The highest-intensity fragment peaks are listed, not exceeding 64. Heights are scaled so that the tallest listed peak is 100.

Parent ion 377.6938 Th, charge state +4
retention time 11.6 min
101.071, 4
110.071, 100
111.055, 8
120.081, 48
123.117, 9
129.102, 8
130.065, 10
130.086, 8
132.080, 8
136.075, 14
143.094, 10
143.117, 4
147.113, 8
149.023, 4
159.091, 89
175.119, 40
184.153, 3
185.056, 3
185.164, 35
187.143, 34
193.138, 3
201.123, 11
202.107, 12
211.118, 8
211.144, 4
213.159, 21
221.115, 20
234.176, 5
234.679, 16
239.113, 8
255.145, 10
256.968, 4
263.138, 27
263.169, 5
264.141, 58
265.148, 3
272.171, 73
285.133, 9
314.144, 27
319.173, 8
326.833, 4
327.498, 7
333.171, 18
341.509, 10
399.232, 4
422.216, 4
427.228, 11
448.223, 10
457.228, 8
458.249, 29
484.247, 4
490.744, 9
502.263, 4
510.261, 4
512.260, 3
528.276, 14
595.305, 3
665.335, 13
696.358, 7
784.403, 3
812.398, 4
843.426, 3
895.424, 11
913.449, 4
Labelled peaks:
y1 +R: 175.119
y2 +P: 272.171
y3 +W: 458.249
y4 +H: 595.305
y5 +T: 696.358
y6 +F: 843.426
y6++: 422.216
y7++ +H: 490.744
y7+++: 327.498
b2 +(+42.01)-RD: 314.144
b3 +L: 427.228
b4 +T: 528.276
b5 +H: 665.335
b5++: 333.171
b6 +F: 812.398
b7 +T: 913.449
b7++: 457.228
y2-NH3: 255.145
y3-NH3++: 221.115
b4-H2O: 510.261
b7-H2O++: 448.223
a3: 399.232
a6: 784.403
int(TH-CO): 211.118
int(TH): 239.113
int(HF): 285.133
immonium H: 110.071
immonium F: 120.081
immonium W: 159.091
Rank 1: (+42.01)-RDLTHFTHWPR
Posterior probability: 0.80
Precursor neutral mass: 1506.746 Da

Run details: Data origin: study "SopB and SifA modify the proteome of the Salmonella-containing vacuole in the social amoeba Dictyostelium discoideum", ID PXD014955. The study's record names Dictyostelium discoideum and Salmonella enterica subsp. enterica serovar Typhimurium str. 14028S. Sample conditions: fraction: gel slice 7. The protease here was trypsin. The fragmentation method was HCD, and the measurements were made on Q Exactive.